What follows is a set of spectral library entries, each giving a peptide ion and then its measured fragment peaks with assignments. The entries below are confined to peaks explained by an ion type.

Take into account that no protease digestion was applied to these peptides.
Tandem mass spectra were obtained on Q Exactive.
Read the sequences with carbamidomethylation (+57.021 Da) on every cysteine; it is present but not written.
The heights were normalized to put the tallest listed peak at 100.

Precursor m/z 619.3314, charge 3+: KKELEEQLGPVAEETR
155.082 [13] int(GP), 169.134 [22] int(PV-CO), 175.119 [7] y1,
197.129 [13] int(PV), 215.139 [3] int(EL-CO), 240.098 [8] int(EQ-H2O),
240.134 [6] int(KE-H2O), 243.134 [3] int(EL), 254.150 [6] int(GPV),
258.109 [7] int(EQ), 258.145 [2] int(KE), 268.166 [3] int(LGP),
276.167 [29] y2, 401.209 [29] y7^2, 405.210 [10] y3,
429.720 [4] y8^2, 434.726 [3] b7-NH3^2, 443.237 [3] b7^2,
490.774 [2] b8-H2O^2, 499.325 [3] b4, 499.780 [7] b8^2,
534.252 [24] y4, 541.285 [3] y10-H2O^2, 605.290 [100] y5,
610.357 [7] b5-H2O, 704.358 [36] y6, 757.417 [4] b6,
784.387 [3] y7-NH3, 801.411 [95] y7, 858.432 [98] y8,
867.453 [4] b7-H2O, 885.468 [21] b7, 971.515 [22] y9,
998.553 [14] b8, 1038.544 [3] b9-NH3, 1055.572 [24] b9
Estimated confidence: secure, 98%

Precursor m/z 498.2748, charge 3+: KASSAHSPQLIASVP
159.076 [3] int(AS), 226.118 [13] int(PQ), 339.202 [7] int(PQL),
439.216 [3] b9-NH3^2, 447.725 [71] b9^2, 495.263 [12] b10-H2O^2,
504.268 [100] b10^2, 551.805 [4] b11-H2O^2, 560.810 [41] b11^2,
582.299 [10] b6, 596.326 [14] b12^2, 603.824 [2] y12^2,
630.836 [15] b13-H2O^2, 639.844 [6] b13^2, 651.321 [3] b7-H2O,
669.331 [13] b7, 894.443 [16] b9, 1007.527 [26] b10,
1260.669 [9] b13-H2O
Estimated confidence: secure, 99%

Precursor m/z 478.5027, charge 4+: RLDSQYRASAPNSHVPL
197.104 [7] int(SH-CO), 209.140 [7] int(HV-CO), 225.098 [15] int(SH),
229.155 [74] y2, 237.135 [7] int(HV), 321.130 [11] int(NSH-H2O),
324.167 [20] int(SHV), 339.141 [18] int(NSH), 382.209 [6] y7^2,
385.219 [34] b3, 436.194 [26] int(PNSH), 438.209 [20] int(NSHV),
460.241 [16] b7^2, 495.761 [6] b8^2, 519.263 [50] int(QYRA),
528.596 [26] b14^3, 535.263 [18] int(SQYR), 539.276 [51] b9^2,
574.794 [98] b10^2, 600.310 [13] b5, 680.343 [53] b12^2,
714.853 [50] b13-H2O^2, 723.858 [100] b13^2
Estimated confidence: secure, 99%

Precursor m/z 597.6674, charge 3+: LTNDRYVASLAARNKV
173.129 [13] int(SL-CO), 187.144 [19] a2, 201.123 [6] int(SL),
215.139 [12] b2, 470.286 [10] int(ARNK), 516.327 [6] y4,
587.364 [39] y5, 591.661 [6] parent-H2O^3, 600.309 [12] b5,
641.375 [8] y6-NH3, 658.400 [100] y6, 674.399 [9] y12^2,
763.373 [26] b6, 771.484 [26] y7, 773.407 [6] b14^2,
780.417 [7] y14-NH3^2, 788.932 [40] y14^2, 837.460 [16] b15^2,
839.456 [69] y15^2, 858.518 [45] y8, 862.441 [14] b7,
905.484 [8] a8, 929.554 [32] y9, 933.481 [22] b8,
992.518 [8] a9, 1002.499 [21] b9-H2O, 1020.513 [36] b9,
1133.589 [7] b10
Estimated confidence: secure, 99%

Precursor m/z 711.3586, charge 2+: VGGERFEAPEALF
157.098 [2] b2, 157.134 [8] int(AL-CO), 166.086 [14] y1,
169.097 [2] int(AP), 185.129 [6] int(AL), 199.108 [12] int(PE-CO),
201.087 [3] int(EA), 227.103 [28] int(PE), 279.171 [16] y2,
298.140 [46] int(EAP), 369.176 [3] int(APEA), 411.224 [8] int(PEAL),
423.710 [5] b8^2, 472.235 [14] b9^2, 499.264 [6] b5,
536.758 [29] b10^2, 572.276 [22] b11^2, 576.303 [6] y5,
628.820 [3] b12^2, 775.374 [39] b7, 818.414 [14] a8,
846.412 [94] b8, 943.469 [2] b9, 1072.507 [78] b10,
1115.545 [25] a11, 1143.545 [100] b11, 1228.634 [7] a12,
1256.626 [8] b12
Estimated confidence: secure, 99%